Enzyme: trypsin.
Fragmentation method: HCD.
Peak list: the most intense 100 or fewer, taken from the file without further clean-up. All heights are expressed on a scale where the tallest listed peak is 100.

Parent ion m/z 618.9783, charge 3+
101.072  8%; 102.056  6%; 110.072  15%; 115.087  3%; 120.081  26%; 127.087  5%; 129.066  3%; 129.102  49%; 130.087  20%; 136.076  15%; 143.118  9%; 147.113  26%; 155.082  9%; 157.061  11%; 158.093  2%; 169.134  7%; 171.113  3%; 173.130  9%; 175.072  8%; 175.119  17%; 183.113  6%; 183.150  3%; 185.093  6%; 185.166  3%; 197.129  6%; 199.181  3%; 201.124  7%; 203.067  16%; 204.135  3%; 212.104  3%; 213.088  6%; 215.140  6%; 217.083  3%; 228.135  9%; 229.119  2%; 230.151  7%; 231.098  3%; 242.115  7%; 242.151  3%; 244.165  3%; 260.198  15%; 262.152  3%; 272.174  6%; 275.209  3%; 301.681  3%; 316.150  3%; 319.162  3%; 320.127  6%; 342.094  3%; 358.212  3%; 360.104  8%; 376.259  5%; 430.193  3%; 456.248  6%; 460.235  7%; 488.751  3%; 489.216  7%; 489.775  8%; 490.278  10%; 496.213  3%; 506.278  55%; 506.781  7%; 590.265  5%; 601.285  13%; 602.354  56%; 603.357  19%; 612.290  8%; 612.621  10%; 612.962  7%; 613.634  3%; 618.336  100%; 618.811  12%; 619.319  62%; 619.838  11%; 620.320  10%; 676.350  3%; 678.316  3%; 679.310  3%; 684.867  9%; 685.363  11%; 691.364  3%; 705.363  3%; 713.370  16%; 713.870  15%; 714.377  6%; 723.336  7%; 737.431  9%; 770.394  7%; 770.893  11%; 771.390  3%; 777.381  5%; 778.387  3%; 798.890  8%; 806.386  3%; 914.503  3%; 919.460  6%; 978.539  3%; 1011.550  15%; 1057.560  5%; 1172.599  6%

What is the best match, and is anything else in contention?
* SDLNGPVDNNNIPETKK - firm

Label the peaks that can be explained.
y5 at 602.354 | y1-H2O at 129.102 | y1 at 147.113 | y1-NH3 at 130.087 | y5 13C at 603.357 | y13++ at 713.370 | b2 at 203.067 | y13++ 13C at 713.870 | y14++ 13C at 770.893 | y12++ 13C at 685.363 | y12++ at 684.867 | a2 at 175.072 | y14++ at 770.394 | immonium E at 102.056 | int. PETK at 456.248 | y13++ 13C2 at 714.377 | y10 at 1172.599 | y3 at 376.259 | y9 at 1057.560 | y12-NH3++ at 676.350 | y2 at 275.209 | b3 at 316.150 | y14++ 13C2 at 771.390 | b4 at 430.193 | y5++ at 301.681

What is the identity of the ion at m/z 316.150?
The peak at m/z 316.150 is the ion b3, which here means the first 3 residues (SDL), charge 1+.

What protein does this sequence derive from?
Amyloid-beta A4 precursor protein-binding family A member 2 (APBA2, Q99767), residues 331 to 347.

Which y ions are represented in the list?
y1, y2, y3, y5, y9, y10, y12, y13 and y14.